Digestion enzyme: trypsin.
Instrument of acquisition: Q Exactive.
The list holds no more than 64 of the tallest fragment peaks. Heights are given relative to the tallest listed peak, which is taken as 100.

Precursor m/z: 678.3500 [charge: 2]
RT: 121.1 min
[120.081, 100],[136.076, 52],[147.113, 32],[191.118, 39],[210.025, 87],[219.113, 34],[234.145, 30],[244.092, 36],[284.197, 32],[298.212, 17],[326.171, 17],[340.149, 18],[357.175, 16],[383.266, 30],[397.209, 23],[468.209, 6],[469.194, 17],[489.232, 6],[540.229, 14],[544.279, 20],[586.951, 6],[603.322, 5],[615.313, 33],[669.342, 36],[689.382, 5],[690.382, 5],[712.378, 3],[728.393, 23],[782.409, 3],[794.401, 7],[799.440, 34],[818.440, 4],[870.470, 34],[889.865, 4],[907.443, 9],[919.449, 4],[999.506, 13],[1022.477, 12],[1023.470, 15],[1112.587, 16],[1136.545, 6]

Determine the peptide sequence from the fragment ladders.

With a charge of 2+, the precursor at m/z 678.3500 amounts to 1354.685 Da as a neutral molecule.

The y series is read from the C-terminus and starts from water plus a proton (19.018):
y1 147.113: +128.095 = K
y2 234.145: +87.032 = S
y3 397.209: +163.064 = Y
y4 544.279: +147.070 = F
y5 615.313: +71.034 = A
y6 728.393: +113.080 = L/I
y7 799.440: +71.047 = A
y8 870.470: +71.030 = A
y9 999.506: +129.036 = E
y10 1112.587: +113.081 = L/I
Step from the last y ion to MH+: 243.11 = perhaps D + K, or G + W (order unknown)

The b series is read from the N-terminus and starts from a proton (1.007):
b2 244.092: +243.085 = perhaps D + Q, or E + N, or G + W (order unknown)
b3 357.175: +113.083 = L/I

Reading, N- to C-terminus: [243.085 Da]LEAALAFYSK (unresolved stretches are given as masses). Any L could be I.

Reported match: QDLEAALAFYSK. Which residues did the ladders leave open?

243.085 Da is QD, whose residues add up to 243.086.
Whole peptide: calculated 1354.677 Da, measured 1354.685.

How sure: 99%
Peak identities: 120.081 = F immonium, 136.076 = Y immonium, 147.113 = y_1, 191.118 = internal-AF-CO, 219.113 = internal-AF, 234.145 = y_2, 244.092 = b_2, 340.149 = b_3-NH3, 357.175 = b_3, 397.209 = y_3, 468.209 = b_4-H2O, 469.194 = b_4-NH3, 540.229 = b_5-NH3, 544.279 = y_4, 615.313 = y_5, 669.342 = p-H2O^2+, 728.393 = y_6, 782.409 = y_7-NH3, 794.401 = b_8-H2O, 799.440 = y_7, 870.470 = y_8, 999.506 = y_9, 1112.587 = y_10